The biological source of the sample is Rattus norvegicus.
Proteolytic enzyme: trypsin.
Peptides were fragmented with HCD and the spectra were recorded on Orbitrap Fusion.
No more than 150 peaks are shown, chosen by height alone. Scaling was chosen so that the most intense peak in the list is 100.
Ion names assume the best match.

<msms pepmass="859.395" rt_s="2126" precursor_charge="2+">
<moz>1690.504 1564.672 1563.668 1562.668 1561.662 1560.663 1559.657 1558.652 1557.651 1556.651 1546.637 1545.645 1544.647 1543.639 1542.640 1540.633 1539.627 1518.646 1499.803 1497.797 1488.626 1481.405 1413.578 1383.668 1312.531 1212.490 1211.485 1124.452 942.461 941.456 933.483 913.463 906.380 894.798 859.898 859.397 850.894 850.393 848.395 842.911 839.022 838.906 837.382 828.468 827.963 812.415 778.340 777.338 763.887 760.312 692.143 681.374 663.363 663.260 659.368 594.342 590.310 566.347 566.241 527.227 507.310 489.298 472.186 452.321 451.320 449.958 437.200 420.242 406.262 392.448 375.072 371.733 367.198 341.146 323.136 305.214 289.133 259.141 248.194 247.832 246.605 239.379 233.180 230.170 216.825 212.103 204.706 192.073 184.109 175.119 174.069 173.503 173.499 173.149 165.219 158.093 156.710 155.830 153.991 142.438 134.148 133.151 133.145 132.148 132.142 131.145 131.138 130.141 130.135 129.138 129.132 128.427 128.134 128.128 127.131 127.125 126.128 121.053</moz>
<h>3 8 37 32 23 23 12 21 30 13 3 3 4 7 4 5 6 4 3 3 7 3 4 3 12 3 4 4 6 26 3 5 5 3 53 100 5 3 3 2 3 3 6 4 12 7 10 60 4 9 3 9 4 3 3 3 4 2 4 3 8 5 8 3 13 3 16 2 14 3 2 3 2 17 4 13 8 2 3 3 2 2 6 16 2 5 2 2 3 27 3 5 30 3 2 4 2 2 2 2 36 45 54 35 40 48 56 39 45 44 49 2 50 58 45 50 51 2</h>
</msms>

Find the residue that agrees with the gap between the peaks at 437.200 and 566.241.
The match is glutamate (E): gap 129.041, residue mass 129.043.

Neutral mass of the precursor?
1716.775 Da; that is (m/z − 1.00728) times 2.

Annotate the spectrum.
859.397 p 2+ | 777.338 y6 | 128.128 reporter ion | 131.138 reporter ion | 133.145 reporter ion | 859.898 p 2+ isotope | 126.128 reporter ion | 128.134 reporter ion | 127.125 reporter ion | 129.132 reporter ion | 131.145 reporter ion | 133.151 reporter ion | 127.131 reporter ion | 130.135 reporter ion | 129.138 reporter ion | 132.142 reporter ion | 130.141 reporter ion | 134.148 reporter ion | 132.148 reporter ion | 175.119 y1 | 941.456 b6 | 341.146 int EPN | 437.200 y3 | 406.262 b1 | 305.214 whole tag | 1312.531 y11 | 778.340 y6 isotope | 681.374 b4 | 760.312 y6-NH3 | 507.310 b2 | 289.133 y2-NH3 | 472.186 int MEPN | 812.415 b5 | 942.461 b6 isotope | 906.380 y7 | 489.298 b2-H2O | 850.894 p-H2O 2+ isotope | 913.463 a6 | 663.363 b4-H2O | 1124.452 y9 | 158.093 y1-NH3 | 1211.485 y10 | 566.241 y4 | 323.136 int EPN-H2O | 850.393 p-H2O 2+ | 663.260 y5-NH3 | 1212.490 y10 isotope | 594.342 b3 | 566.347 a3

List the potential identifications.
[TMTpro]-TTSSMEPNEMMR - secure

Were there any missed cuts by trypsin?
There are none.

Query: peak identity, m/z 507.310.
mz=507.310; ion=b2; description=the first 2 residues (TT), charge 1+

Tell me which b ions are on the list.
b1, b2, b3, b4, b5 and b6.

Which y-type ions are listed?
y1, y3, y4, y6, y7, y9, y10 and y11.